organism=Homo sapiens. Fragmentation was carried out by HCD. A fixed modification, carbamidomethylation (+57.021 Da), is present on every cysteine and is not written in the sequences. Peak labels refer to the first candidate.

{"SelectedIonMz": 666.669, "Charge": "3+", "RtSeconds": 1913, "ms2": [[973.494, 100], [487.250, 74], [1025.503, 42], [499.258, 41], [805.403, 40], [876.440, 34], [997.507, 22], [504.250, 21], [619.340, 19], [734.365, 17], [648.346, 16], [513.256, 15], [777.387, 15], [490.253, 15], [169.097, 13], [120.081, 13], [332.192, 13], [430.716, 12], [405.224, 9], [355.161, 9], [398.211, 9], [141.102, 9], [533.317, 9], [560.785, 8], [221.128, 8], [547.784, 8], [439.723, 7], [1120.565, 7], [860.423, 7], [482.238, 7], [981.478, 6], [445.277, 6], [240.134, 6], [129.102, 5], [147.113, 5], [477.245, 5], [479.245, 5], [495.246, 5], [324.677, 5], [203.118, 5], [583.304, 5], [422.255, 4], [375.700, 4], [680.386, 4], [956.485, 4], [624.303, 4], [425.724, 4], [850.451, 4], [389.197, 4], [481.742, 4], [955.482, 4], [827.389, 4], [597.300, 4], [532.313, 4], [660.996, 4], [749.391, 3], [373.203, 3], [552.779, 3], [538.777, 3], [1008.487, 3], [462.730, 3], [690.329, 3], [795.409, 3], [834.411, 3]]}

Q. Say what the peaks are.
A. 973.494: y10, 487.250: y10(2+), 1025.503: b8, 805.403: y8, 876.440: y9, 997.507: a8, 504.250: b8-18(2+), 619.340: y6, 734.365: y7, 648.346: b5, 513.256: b8(2+), 777.387: b6, 169.097: internal PA, 120.081: imm F, 332.192: y3, 430.716: b7-18(2+), 405.224: b3, 355.161: internal PAAD, 141.102: internal PA-28, 533.317: b4, 560.785: y11(2+), 439.723: b7(2+), 1120.565: y11, 860.423: b7-18, 445.277: y4, 240.134: internal PAA, 129.102: y1-18, 147.113: y1, 324.677: b5(2+), 203.118: b3(2+), 956.485: y10-18 isotope, 624.303: b11-17(2+), 389.197: b6(2+), 955.482: y10-18, 597.300: b10(2+), 532.313: y5, 660.996: prec-17(3+), 749.391: a6, 552.779: b9-18(2+), 690.329: b12(2+)

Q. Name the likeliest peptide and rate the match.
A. RTFKDETFPAADSSIGQK, 0.99

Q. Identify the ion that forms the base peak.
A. m/z 973.494 is due to y10, that is, the last 10 residues (PAADSSIGQK), charge 1+.

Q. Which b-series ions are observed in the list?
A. b3, b4, b5, b6, b7, b8, b10 and b12.

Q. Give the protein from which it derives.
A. Calpain-13 (CAPN13, Q6MZZ7), residues 33 to 50.

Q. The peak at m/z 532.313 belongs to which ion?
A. The ion y5 gives the peak at m/z 532.313; it corresponds to the last 5 residues (SIGQK), charge 1+.